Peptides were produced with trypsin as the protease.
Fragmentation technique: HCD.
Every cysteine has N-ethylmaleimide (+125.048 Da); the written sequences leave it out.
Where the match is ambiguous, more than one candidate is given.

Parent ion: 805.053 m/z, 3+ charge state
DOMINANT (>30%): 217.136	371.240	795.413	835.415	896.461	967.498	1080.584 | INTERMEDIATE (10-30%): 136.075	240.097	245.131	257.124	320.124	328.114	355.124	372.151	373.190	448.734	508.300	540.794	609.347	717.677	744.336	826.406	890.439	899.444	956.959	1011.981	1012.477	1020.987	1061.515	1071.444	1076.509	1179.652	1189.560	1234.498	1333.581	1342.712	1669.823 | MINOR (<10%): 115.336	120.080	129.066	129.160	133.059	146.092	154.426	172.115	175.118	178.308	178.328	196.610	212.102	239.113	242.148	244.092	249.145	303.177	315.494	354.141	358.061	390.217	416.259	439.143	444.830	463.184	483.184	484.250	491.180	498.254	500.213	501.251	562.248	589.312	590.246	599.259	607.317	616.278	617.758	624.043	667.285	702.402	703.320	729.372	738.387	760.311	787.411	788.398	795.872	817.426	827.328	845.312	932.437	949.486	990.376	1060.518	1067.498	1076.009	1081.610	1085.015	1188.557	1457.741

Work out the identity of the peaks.
y15(2+) = 835.415 | y10 = 1080.584 | y9 = 967.498 | y8 = 896.461 | y7 = 795.413 | a2 = 217.136 | y3 = 371.240 | y18(2+) = 1020.987 | y11 = 1179.652 | y18-NH3(2+) = 1012.477 | y17(2+) = 956.959 | y15 = 1669.823 | b3 = 373.190 | internal PDD = 328.114 | internal QQD = 372.151 | y5 = 609.347 | y16-H2O(2+) = 890.439 | b2 = 245.131 | y19-NH3(2+) = 1076.509 | y18-H2O(2+) = 1011.981 | b6 = 744.336 | imm Y = 136.075 | y10(2+) = 540.794 | y4 = 508.300 | b9 = 1071.444 | y16(2+) = 899.444 | b10 = 1234.498 | y15-H2O(2+) = 826.406 | b11 = 1333.581 | internal QQ = 257.124 | y8(2+) = 448.734 | y12 = 1342.712 | y19(2+) = 1085.015 | b5 = 616.278 | internal PDDY = 491.180 | internal PDDYV = 590.246 | y1 = 175.118 | y19-H2O(2+) = 1076.009 | y9(2+) = 484.250 | y13(2+) = 729.372 | internal QD = 244.092 | y9-H2O = 949.486 | y13 = 1457.741 | y6 = 738.387 | internal QQDQ = 500.213 | b4 = 501.251 | internal TH = 239.113

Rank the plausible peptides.
MLQQDQPDDYVLATGETHPVR [0.99]